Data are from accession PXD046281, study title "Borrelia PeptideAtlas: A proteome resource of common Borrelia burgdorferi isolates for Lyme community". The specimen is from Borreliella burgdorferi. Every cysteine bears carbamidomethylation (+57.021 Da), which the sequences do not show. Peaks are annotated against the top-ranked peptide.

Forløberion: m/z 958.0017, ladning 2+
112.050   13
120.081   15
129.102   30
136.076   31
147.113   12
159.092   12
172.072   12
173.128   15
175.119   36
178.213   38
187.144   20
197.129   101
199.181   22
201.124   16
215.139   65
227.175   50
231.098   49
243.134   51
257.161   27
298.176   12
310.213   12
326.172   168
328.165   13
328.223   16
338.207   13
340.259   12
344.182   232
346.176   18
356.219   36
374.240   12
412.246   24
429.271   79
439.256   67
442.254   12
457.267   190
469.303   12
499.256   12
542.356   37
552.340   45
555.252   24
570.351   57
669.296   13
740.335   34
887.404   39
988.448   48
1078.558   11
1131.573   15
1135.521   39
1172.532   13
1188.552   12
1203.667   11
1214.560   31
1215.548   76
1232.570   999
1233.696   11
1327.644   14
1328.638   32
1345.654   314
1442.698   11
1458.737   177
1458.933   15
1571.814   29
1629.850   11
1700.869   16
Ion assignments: -
Candidate: no peptide assigned
Precursor neutral mass: 1913.989 Da